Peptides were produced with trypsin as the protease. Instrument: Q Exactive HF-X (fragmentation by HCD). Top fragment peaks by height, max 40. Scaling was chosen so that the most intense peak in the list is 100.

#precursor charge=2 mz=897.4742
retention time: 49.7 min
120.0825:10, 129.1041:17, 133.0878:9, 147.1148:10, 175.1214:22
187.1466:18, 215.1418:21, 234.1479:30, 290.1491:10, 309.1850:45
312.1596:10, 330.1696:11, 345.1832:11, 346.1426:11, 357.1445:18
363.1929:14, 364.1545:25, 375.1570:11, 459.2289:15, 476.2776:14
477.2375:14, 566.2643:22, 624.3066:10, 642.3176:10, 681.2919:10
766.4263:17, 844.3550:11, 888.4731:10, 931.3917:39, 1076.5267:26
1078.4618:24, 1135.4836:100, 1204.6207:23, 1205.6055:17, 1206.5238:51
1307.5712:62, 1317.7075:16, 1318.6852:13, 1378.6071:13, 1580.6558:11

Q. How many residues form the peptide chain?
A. 16 residues long.

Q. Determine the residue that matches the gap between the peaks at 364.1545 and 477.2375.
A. Measured gap 113.0830 versus residue mass 113.0841: a match to leucine or isoleucine (L/I).

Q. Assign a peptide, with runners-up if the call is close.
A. FDTILKDN(+0.98)GAEIIESK
P(correct): 85%

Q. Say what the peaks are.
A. 234.1479 is y2; 364.1545 is b3; 1204.6207 is y11; 766.4263 is y14(2+); 129.1041 is y1-H2O; 1317.7075 is y12; 459.2289 is b4-H2O; 477.2375 is b4; 363.1929 is y3; 476.2776 is y4; 346.1426 is b3-H2O; 345.1832 is y3-H2O; 330.1696 is DTI internal; 312.1596 is DTI-H2O internal; 888.4731 is precursor-H2O(2+); 147.1148 is y1; 120.0825 is Imm-F

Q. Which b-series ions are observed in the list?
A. b3 and b4.